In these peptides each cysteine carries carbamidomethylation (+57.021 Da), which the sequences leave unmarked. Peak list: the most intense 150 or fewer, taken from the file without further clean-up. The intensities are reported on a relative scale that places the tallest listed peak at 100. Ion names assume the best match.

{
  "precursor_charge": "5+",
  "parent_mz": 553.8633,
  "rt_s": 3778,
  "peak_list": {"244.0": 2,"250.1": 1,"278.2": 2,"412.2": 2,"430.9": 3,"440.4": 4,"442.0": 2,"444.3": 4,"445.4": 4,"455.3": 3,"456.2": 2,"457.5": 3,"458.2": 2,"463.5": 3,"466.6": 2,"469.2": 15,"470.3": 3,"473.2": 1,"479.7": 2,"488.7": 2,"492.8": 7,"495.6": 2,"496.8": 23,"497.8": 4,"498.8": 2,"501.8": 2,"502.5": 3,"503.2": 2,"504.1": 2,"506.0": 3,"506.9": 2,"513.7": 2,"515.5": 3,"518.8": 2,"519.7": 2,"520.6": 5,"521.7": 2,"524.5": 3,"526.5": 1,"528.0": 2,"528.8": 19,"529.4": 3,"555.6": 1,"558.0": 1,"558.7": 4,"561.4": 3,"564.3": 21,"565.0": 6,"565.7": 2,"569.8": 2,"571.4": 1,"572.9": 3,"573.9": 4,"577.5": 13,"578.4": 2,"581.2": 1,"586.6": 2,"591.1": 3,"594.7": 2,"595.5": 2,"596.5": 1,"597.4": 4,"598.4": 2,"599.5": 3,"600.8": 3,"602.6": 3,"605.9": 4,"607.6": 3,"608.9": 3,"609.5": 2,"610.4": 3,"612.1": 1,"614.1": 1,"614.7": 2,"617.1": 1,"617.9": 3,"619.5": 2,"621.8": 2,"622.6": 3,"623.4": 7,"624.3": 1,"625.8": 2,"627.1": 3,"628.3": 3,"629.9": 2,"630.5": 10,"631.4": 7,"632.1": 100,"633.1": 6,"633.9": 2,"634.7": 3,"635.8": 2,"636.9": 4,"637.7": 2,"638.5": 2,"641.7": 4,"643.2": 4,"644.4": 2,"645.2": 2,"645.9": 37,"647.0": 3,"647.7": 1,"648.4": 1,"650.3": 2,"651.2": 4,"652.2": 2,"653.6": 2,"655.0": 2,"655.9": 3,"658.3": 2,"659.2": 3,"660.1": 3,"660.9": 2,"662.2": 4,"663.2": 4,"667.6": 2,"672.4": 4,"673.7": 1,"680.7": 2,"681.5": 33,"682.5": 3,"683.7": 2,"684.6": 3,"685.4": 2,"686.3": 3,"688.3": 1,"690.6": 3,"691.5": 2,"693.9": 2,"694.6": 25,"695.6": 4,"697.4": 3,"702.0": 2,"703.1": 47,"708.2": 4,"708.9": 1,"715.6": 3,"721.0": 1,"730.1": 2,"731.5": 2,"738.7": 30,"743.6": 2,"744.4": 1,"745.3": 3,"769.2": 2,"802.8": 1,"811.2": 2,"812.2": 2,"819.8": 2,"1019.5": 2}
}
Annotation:
528.8: y9²⁺
645.9: y11²⁺ +YA
703.1: y12²⁺ +N
469.2: y12³⁺
244.0: b2 +DQ
632.1: b11²⁺
681.5: b12²⁺ +V
738.7: b13²⁺ +N
564.3: y10²⁺ or y15-H2O³⁺
Shortlist:
  DQNDKPRGFGFVNYANHECAQKAV | 0.99
Modified residues: only the fixed ones; Molecular formula: C119H177N37O38S; Error: +0.9 ppm; Matched intensity: 42%; Cleavages seen: 5 of 23; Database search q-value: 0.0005; Taxon: Schizosaccharomyces pombe

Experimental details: Source organism: Schizosaccharomyces pombe OY26. Conditions of this sample: strain: oy26; material: whole cell lysate; extract: in-gel digest with AspN. The protein sample was treated with Asp-N for digestion. Which instrument and fragmentation? LTQ Orbitrap Elite and CID. MS2 resolution: low (0.5 m/z tolerance).